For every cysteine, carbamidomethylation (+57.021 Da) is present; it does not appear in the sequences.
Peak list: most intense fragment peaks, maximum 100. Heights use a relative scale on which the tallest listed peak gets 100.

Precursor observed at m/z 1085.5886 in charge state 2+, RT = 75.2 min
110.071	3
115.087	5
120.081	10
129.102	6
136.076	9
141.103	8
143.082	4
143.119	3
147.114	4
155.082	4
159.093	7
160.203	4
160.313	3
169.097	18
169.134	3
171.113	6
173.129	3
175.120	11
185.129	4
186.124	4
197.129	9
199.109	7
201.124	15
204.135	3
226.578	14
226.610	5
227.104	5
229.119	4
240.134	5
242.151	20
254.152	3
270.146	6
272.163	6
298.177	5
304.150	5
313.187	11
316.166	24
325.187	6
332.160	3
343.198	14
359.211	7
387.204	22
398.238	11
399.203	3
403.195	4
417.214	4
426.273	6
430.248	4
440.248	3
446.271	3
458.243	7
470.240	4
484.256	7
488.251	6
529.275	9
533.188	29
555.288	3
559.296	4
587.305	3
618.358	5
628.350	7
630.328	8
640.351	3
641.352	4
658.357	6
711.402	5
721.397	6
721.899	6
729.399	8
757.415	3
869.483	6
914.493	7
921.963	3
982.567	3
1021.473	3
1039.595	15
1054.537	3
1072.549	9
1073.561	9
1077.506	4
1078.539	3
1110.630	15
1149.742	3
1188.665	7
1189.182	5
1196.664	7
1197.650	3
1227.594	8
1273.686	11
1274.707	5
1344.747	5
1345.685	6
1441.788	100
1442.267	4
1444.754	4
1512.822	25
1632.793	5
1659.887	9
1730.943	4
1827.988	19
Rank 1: AAVTPAFAPAYAGIN[Ammonia-loss]GLGVSLAR
Probability correct: 0.70
Neutral mass: 2169.163 Da
Identified fragments: 175.120 = y1; 446.271 = y4; 869.483 = y9; 982.567 = y10; 1039.595 = y11; 1110.630 = y12; 1273.686 = y13; 1344.747 = y14; 1441.788 = y15; 721.397 = y15++; 1512.822 = y16; 1659.887 = y17; 1730.943 = y18; 1827.988 = y19; 914.493 = y19++; 143.082 = b2; 242.151 = b3; 343.198 = b4; 440.248 = b5; 658.357 = b7; 729.399 = b8; 628.350 = y13-H2O++; 325.187 = b4-H2O; 640.351 = b7-H2O; 115.087 = a2; 141.103 = int PA-CO; 143.119 = int AV-CO; 169.097 = int PA; 171.113 = int AV; 173.129 = int VT-CO; 185.129 = int LA; 199.109 = int TP; 201.124 = int VT; 240.134 = int APA; 254.152 = int AVT-H2O; 270.146 = int TPA; 272.163 = int AVT; 298.177 = int VTP; 316.166 = int PAF; 332.160 = int PAY; 387.204 = int PAFA; 417.214 = int TPAF; 484.256 = int PAFAP; 120.081 = immonium F; 136.076 = immonium Y; 721.899 = y15++ M+1

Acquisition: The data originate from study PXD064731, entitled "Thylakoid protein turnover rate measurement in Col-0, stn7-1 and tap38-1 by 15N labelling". The sample analysed here came from Arabidopsis thaliana. Experimental condition: strain: Col-0; genotype: wild type; treatment: 15N metabolic labelling. enzyme=trypsin. Instrument = Orbitrap Exploris 240; fragmentation = HCD.